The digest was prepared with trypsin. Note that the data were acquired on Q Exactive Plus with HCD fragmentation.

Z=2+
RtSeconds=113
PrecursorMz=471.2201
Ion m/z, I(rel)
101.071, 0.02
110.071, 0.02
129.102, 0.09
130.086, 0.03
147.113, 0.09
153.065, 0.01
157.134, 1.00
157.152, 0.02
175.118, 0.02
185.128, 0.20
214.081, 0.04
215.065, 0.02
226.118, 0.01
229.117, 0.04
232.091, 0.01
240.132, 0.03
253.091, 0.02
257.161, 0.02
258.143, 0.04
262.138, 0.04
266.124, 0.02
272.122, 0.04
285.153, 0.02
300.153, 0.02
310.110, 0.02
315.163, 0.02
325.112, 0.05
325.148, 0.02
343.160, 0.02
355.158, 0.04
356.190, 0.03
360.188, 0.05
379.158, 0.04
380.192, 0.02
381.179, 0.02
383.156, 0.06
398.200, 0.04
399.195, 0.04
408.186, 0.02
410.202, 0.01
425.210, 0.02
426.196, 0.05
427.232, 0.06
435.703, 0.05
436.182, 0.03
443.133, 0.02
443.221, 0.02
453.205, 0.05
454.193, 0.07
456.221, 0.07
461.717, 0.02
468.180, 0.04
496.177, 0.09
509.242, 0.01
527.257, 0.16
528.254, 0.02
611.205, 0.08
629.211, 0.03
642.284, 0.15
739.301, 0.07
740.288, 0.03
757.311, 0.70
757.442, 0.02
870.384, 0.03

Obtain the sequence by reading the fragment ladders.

The neutral mass of the precursor (m/z 471.2201, 2+) is 940.426 Da.

The y series goes from the C-terminus, and its starting value is water plus a proton (19.018):
y1 147.113: +128.095 = K
y2 262.138: +115.025 = D
y3 399.195: +137.057 = H
y4 456.221: +57.026 = G
y5 527.257: +71.036 = A
y6 642.284: +115.027 = D
y7 757.311: +115.027 = D
y8 870.384: +113.073 = L/I
From: last y ion; to: whole peptide (MH+); difference: 71.05 = A

b series from the N-terminal end, starting value H+ (1.007):
b2 185.128: +184.121 = a gap (could be A + L/I, in either order)
b3 300.153: +115.025 = D

The spectrum is assigned to AIDDAGHDK, calculated mass 940.425 Da. Telling L from I takes more than these masses.

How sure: very strong
Fragment matches: y1 +K 147.113, y2 +D 262.138, y3 +H 399.195, y4 +G 456.221, y5 +A 527.257, y6 +D 642.284, y7 +D 757.311, y7++ 379.158, y8 +I 870.384, y8++ 435.703, b2 +AI 185.128, b3 +D 300.153, y1-H2O 129.102, y1-NH3 130.086, y5-H2O 509.242, y7-H2O 739.301, y7-NH3 740.288, a2 157.134, internal ID 229.117, internal HD 253.091, internal AGH 266.124, immonium H 110.071